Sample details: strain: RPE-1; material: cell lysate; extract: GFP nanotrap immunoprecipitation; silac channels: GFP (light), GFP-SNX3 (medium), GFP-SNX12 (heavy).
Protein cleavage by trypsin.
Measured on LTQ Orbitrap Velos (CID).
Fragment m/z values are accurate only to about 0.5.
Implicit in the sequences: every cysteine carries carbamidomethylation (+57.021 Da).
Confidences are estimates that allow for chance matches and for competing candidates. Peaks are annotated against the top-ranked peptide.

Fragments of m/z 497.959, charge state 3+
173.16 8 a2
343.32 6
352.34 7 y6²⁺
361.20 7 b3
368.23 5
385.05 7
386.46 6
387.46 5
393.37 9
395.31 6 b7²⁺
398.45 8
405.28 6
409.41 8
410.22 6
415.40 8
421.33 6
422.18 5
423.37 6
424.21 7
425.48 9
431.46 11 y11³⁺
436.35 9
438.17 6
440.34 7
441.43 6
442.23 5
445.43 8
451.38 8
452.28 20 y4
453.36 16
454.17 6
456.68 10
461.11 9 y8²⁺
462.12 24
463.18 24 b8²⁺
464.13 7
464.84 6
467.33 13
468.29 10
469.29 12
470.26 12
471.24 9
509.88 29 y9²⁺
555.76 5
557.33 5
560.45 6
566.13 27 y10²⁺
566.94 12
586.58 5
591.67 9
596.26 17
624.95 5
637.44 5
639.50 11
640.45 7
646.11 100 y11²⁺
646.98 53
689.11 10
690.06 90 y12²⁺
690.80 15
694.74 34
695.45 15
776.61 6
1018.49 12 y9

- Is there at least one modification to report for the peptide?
  Yes. Mods: a heavy SILAC label on K8 and a heavy SILAC label on K13.

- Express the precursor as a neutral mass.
  1490.855 Da, obtained as 3 × (m/z − 1.00728).

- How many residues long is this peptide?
  It contains 13 residues.

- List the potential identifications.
  1. LSCLPAFK(+8)DLIAK(+8) (prob. 0.99)

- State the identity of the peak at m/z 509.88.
  m/z 509.88, ion y9²⁺, the last 9 residues (PAFKDLIAK), charge 2+.